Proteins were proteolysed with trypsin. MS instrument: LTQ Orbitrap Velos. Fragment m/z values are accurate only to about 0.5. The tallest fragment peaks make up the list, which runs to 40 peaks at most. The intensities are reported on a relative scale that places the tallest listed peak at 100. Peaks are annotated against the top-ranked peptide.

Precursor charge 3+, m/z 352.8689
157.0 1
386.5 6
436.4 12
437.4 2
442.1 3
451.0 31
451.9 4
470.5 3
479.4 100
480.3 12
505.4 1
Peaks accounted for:
ion	m/z
y(6)^2+	386.5
y(7)^2+ +E	451.0
y(8)^2+ +G	479.4
y(8)-H2O^2+	470.5
Rank 1: VGENVNIRR
P(correct): 0.98
Formula: C43H77N17O14; Calculated mass: 1055.5836 Da; Precursor error: +1.2 ppm; Explained intensity: 80%; Backbone bonds with an ion: 3 of 8; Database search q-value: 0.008; Precursor neutral mass: 1055.585 Da; Order not fixed by the main ion series: N4-R9